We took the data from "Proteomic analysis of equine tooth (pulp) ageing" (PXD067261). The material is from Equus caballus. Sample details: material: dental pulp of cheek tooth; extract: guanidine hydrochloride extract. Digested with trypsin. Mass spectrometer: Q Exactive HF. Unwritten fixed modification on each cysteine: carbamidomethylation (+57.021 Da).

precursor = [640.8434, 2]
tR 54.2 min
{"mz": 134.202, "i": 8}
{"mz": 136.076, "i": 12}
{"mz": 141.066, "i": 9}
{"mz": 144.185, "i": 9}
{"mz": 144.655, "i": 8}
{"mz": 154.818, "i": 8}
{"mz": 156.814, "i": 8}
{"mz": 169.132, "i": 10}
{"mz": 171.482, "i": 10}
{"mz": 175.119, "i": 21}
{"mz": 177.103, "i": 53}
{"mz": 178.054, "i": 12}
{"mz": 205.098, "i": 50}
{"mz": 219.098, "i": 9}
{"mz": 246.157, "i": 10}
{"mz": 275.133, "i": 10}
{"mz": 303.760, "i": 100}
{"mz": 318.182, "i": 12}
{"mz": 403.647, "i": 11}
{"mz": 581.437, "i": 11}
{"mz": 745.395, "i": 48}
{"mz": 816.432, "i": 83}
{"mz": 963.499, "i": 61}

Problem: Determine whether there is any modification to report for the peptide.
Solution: No, nothing to report.

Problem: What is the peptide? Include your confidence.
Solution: GFLFASGQNLAR - very high

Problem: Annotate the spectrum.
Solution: {"y_1": 175.119, "a_2": 177.103, "b_2": 205.098, "y_2": 246.157, "b_3": 318.182, "y_7": 745.395, "y_8": 816.432, "y_9": 963.499}

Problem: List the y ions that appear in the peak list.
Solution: y1, y2, y7, y8 and y9.

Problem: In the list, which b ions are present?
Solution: b2 and b3.

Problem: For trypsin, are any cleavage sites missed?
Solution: Missed cleavages: none.

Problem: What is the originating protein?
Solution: Cytosol aminopeptidase (LAP3, A0A3Q2HRL1), residues 215 to 226 (shared; other genes: 1).